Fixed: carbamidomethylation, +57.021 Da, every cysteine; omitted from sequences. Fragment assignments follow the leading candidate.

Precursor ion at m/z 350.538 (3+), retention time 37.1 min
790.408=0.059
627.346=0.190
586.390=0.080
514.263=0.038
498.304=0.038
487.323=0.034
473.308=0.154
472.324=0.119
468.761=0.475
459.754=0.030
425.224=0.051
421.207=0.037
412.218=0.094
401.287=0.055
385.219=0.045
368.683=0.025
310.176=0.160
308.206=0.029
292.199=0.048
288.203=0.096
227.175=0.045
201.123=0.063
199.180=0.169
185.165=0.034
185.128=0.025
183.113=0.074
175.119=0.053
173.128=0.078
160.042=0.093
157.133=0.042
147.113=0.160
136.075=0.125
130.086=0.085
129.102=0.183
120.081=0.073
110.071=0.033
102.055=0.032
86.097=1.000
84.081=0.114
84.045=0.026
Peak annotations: imm(L/I) 86.097, y7++ 468.761, y1-H2O 129.102, a2 199.180, y2 310.176, y1 147.113, imm(Y) 136.075, imm(K-NH3) 84.081, y6++ 412.218, y1-NH3 130.086, internal LRD 385.219, b2 227.175, internal RDLE 514.263, b4 498.304, y3-H2O 421.207, imm(E) 102.055, y7-H2O++ 459.754, imm(E-H2O) 84.045
Sequence: LLRDLEYK
Est. probability: 0.99
Modifications: none | Formula: C48H80N12O14 | Matched intensity: 65% | Residues the ladder does not order: R3-D4, L5-E6

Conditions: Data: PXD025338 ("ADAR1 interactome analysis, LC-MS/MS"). The biological material was derived from Homo sapiens. Conditions of this sample: strain: HEK-293T; material: cells. Digestion enzyme: trypsin. Instrument used: Q Exactive. Fragmentation used: HCD.